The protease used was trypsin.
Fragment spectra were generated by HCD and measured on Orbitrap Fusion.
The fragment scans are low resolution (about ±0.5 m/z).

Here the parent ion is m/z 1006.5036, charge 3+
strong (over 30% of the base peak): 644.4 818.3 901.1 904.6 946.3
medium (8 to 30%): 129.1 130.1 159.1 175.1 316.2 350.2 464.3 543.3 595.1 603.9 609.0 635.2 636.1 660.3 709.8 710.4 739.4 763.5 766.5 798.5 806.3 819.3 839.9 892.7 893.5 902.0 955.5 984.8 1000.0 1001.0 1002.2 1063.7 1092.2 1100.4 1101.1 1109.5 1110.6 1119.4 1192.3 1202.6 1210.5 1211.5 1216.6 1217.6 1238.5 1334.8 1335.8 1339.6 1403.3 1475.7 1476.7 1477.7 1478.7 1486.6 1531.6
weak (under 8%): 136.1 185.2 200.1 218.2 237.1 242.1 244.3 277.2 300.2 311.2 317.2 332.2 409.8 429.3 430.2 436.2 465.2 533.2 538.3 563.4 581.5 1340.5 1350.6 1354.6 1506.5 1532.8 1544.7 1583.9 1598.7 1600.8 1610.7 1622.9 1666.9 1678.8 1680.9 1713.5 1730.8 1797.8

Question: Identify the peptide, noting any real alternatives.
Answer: LVHNGNPNRTLAMIFETYQPGTTTGER
Reliability: 99%
Alternatives: none in contention

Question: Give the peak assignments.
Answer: 136.1 -> immonium Y | 175.1 -> y_1+ | 185.2 -> a_2+ | 332.2 -> b_3-H2O+ | 350.2 -> b_3+ | 409.8 -> y_8++ | 436.2 -> a_4+ | 464.3 -> b_4+ | 563.4 -> y_5+ | 609.0 -> b_11++ | 635.2 -> b_6+ | 644.4 -> b_12++ | 709.8 -> b_13++ | 766.5 -> b_14++ | 818.3 -> y_8+ | 819.3 -> y_8+ isotope | 839.9 -> b_15++ | 901.1 -> y_16++ | 904.6 -> b_16++ | 946.3 -> y_9+ or b_17-H2O++ | 1100.4 -> b_19++ | 1109.5 -> y_10+ | 1110.6 -> y_10+ isotope | 1192.3 -> y_21++ | 1210.5 -> y_11+ | 1211.5 -> y_11+ isotope | 1216.6 -> b_11+ | 1334.8 -> y_24++ | 1339.6 -> y_12+ | 1340.5 -> y_12+ isotope | 1403.3 -> y_25++ | 1486.6 -> y_13+ | 1678.8 -> b_15+ | 1730.8 -> y_15+